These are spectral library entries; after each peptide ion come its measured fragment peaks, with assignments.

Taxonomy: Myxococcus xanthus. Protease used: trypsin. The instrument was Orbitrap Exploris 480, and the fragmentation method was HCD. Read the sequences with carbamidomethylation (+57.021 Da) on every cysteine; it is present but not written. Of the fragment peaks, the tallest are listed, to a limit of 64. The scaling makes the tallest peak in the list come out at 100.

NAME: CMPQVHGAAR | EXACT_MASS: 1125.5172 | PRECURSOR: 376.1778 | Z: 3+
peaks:
(253.094 11)
(257.162 15)
(258.110 16)
(264.083 33) a2
(265.118 20)
(267.111 14)
(270.156 16)
(272.173 36)
(279.158 13) y8^3
(284.173 14)
(285.143 100)
(288.204 15)
(303.178 11)
(304.162 34)
(312.156 13)
(325.188 16)
(342.196 66)
(345.225 15)
(351.220 24)
(352.189 32)
(361.192 33) y7-NH3^2
(367.204 18)
(367.689 21)
(374.212 28) y4
(379.203 31)
(400.711 16)
(418.232 68) y8^2
(432.209 41)
(458.271 17)
(459.275 18)
(477.254 17)
(477.762 17)
(479.254 52)
(480.267 48)
(499.280 11)
(505.314 12)
(506.261 17)
(506.761 94)
(511.274 38) y5
(513.308 15)
(515.252 20)
(524.288 17)
(527.258 23)
(528.277 15)
(539.301 23)
(540.278 13)
(542.267 18)
(547.281 23)
(569.278 40)
(585.302 14)
(588.324 16)
(598.296 13)
(610.344 38) y6
(616.375 13)
(638.317 14)
(646.356 16)
(652.348 20)
(655.319 26)
(683.384 53)
(701.426 28)
(738.402 14) y7
(745.422 16)
(752.368 27)
(860.451 19)
//
Posterior probability: 0.98